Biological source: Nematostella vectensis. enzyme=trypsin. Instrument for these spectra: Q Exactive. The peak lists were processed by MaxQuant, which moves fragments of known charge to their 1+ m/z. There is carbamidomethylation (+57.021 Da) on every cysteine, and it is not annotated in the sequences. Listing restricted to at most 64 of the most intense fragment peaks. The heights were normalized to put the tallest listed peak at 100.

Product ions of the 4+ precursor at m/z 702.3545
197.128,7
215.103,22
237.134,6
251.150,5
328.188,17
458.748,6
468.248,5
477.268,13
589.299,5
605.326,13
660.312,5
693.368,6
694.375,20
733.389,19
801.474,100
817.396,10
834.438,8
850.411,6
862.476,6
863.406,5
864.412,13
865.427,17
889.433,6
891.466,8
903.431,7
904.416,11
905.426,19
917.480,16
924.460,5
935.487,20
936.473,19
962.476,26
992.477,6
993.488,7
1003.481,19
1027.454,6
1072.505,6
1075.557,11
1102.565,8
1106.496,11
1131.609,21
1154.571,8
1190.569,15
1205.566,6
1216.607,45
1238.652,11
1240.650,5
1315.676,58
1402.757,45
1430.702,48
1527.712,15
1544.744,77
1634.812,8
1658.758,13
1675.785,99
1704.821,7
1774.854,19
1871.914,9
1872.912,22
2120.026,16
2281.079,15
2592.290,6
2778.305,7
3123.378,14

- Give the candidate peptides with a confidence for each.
  VDLVVHGNTPVMNDVNGEDPYRIPR - firm, 99%

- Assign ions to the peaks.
  801.47 = y6, 1675.79 = y14, 1544.74 = y13, 1315.68 = y11, 1430.70 = y12, 1216.61 = y10, 1872.91 = b18-18, 215.10 = b2, 1131.61 = b11, 935.49 = b9, 1774.85 = y15, 1003.48 = b19^2+, 936.47 = y16^2+, 328.19 = b3, 917.48 = b9-18, 1527.71 = y13-17, 2281.08 = y20, 1190.57 = y21^2+, 1658.76 = y14-17, 1871.91 = y16, 1102.57 = y9, 834.44 = b8, 1704.82 = b16, 197.13 = internal PV, 2592.29 = y23, 1072.51 = y19^2+, 458.75 = y7^2+, 237.13 = internal VH, 468.25 = b9^2+

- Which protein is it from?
  ethanolamine-phosphate cytidylyltransferase (NEMVEDRAFT_v1g175500, A7SY83), residues 291 to 315.